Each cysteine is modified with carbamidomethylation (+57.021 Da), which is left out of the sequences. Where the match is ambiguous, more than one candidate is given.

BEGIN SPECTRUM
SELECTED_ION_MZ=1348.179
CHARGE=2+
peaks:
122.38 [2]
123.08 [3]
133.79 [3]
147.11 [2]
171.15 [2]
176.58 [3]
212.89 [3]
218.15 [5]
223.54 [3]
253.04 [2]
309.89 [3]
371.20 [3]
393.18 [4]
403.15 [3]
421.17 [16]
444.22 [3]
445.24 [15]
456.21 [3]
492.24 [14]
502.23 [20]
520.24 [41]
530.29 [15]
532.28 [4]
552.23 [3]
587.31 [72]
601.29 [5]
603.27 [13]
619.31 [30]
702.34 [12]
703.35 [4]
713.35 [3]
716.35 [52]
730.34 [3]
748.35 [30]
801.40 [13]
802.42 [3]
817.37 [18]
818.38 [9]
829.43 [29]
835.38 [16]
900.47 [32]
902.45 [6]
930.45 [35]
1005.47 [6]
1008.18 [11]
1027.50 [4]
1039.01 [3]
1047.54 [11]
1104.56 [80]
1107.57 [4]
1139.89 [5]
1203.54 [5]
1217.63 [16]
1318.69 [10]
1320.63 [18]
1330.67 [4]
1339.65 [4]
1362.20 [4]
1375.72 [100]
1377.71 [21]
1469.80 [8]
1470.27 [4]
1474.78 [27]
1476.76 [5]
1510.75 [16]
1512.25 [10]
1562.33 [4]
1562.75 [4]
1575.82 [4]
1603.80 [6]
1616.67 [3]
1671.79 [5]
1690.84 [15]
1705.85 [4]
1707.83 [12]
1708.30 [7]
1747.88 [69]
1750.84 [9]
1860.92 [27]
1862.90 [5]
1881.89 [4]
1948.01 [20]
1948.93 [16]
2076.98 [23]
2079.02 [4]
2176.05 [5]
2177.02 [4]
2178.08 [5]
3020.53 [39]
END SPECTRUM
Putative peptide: SADFVVESIGSEVGTLGFAIEGPSQAK (very high, 99%)
Mods: none
Chemical formula: C119H187N29O42
Theoretical neutral mass: 2694.3388 Da
Share of listed intensity explained: 68%
Protein: Filamin-B (Flnb, Q80X90)
Protein's organism: Mus musculus
Neutral mass: 2694.343 Da
Residues whose order the peaks leave open: S1-F4, P23-Q25
Annotation: 147.11 (y1); 218.15 (y2); 530.29 (y5); 587.31 (y6); 716.35 (y7); 829.43 (y8); 900.47 (y9); 1047.54 (y10); 1104.56 (y11); 1217.63 (y12); 1318.69 (y13); 1375.72 (y14); 1474.78 (y15); 1603.80 (y16); 802.42 (y16(2+)); 1690.84 (y17); 1747.88 (y18); 1948.01 (y20); 1039.01 (y21(2+)); 421.17 (b4); 520.24 (b5); 619.31 (b6); 748.35 (b7); 835.38 (b8); 1005.47 (b10); 1320.63 (b13); 502.23 (b5-H2O); 601.29 (b6-H2O); 730.34 (b7-H2O); 817.37 (b8-H2O); 930.45 (b9-H2O); 1203.54 (b12-H2O); 393.18 (a4); 492.24 (a5); 1339.65 (precursor-NH3(2+))

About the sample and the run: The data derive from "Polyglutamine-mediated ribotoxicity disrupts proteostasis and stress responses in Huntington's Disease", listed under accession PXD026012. The study covers Homo sapiens and Mus musculus. Experimental condition: method: HCD, Orbitrap MS/MS peak list (MaxQuant). Digestion protease: trypsin. Where isotope peaks gave a fragment's charge, it was converted to its singly charged m/z.